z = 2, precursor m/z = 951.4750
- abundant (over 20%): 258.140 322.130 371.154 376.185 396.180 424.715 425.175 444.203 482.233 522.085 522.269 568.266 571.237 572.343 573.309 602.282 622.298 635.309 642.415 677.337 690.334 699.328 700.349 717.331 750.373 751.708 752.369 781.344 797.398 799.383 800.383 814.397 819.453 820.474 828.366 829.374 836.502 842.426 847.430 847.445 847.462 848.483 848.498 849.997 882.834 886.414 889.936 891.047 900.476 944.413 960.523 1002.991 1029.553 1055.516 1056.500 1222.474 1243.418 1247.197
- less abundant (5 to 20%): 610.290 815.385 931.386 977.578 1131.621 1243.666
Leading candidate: YIKDDVILNEPSADAPAA
Match confidence: fairly high
Could also be: none found
Mods: none
Formula: C84H132N20O30
Calculated mass: 1900.9418 Da
Mass error: -3.4 ppm
Matched intensity: 20%
Cleavages seen: 8 of 17
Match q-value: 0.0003
Interpreted peaks:
258.14,y3
444.20,y5
602.28,y7
635.31,b5
699.33,y8
814.40,b15-NH3++
819.45,a7
828.37,y9
847.46,b7
960.52,b8
1055.52,y11

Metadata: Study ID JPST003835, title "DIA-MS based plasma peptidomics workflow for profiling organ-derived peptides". The sample derives from Mus musculus. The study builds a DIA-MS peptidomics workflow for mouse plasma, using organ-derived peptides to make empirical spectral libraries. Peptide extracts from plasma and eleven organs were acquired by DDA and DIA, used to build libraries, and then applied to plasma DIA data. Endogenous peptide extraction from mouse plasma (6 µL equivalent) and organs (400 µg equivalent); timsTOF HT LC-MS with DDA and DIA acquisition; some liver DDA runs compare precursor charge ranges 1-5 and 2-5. The peptides under study were measured in the absence of a protease digestion step. The instrument was timsTOF HT.